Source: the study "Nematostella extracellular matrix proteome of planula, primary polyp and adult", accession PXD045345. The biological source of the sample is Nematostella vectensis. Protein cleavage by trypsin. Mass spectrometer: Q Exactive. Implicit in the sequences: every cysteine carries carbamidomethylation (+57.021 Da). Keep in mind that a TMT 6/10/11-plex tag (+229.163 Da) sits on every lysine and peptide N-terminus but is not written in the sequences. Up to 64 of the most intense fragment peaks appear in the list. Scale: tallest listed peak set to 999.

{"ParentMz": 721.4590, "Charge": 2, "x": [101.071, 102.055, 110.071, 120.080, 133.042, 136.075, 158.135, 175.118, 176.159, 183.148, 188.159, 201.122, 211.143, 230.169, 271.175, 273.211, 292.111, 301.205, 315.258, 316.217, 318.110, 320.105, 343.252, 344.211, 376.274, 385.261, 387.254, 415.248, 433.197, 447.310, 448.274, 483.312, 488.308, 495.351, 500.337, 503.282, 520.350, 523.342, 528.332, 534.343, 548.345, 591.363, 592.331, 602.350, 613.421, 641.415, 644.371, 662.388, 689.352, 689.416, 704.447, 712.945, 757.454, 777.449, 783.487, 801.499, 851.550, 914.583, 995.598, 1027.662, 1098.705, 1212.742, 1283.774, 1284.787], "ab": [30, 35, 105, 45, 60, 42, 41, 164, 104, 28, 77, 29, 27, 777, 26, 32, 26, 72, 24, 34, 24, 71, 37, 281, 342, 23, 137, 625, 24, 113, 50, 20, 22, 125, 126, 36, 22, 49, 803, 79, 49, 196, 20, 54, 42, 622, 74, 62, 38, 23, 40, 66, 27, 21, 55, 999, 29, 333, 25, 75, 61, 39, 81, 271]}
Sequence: NAILPLGSAK [99%]
Modifications: only the fixed ones; Calculated monoisotopic mass: 1440.9070 Da; Precursor mass error: -2.5 ppm; Explained intensity: 73%; Bonds covered: 9 of 9; Neutral mass: 1440.903 Da
Annotated peaks: 183.15 int. LP-CO | 211.14 int. LP | 230.17 tag ion | 316.22 a1 | 344.21 b1 | 376.27 y1 | 387.25 a2 | 415.25 b2 | 447.31 y2 | 500.34 a3 | 528.33 b3 | 534.34 y3 | 591.36 y4 | 613.42 a4 | 641.42 b4 | 704.45 y5 | 712.95 prec-NH3++ | 783.49 y6-H2O | 801.50 y6 | 851.55 b6 | 914.58 y7 | 995.60 b8 | 1027.66 y8 | 1098.71 y9